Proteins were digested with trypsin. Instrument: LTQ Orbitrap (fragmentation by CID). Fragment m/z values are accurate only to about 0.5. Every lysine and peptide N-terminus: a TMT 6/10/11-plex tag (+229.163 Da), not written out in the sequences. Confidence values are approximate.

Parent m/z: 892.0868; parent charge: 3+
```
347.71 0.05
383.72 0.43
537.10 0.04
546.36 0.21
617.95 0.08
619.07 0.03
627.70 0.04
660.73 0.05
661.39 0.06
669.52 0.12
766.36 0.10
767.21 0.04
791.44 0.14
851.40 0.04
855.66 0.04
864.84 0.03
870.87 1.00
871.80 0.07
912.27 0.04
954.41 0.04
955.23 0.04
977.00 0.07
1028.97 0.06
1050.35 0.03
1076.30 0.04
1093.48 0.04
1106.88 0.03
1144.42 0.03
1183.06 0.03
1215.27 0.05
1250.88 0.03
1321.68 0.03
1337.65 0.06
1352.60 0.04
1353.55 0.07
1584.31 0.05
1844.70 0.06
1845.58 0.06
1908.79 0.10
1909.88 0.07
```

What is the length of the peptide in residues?
21 residues in total.

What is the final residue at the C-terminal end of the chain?
Arginine [R].

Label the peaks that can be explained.
b_5 2+ at 383.72, b_8 2+ at 546.36, b_10 2+ or y_11 2+ at 669.52, b_5 at 766.36, b_5 13C at 767.21, b_12 2+ at 791.44, y_7 at 851.40, b_15 2+ at 977.00, b_16 2+ at 1050.35, y_9 at 1093.48, b_17 2+ at 1106.88, b_19 2+ at 1215.27, y_16 at 1908.79, y_16 13C at 1909.88

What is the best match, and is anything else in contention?
PARPDPIDMDEDELEM[Oxidation]LSEAR
Confidence: 99%

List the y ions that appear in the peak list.
y7, y9 and y16.

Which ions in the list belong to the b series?
b5, b8, b12, b15, b16, b17 and b19.

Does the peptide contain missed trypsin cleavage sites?
There are none.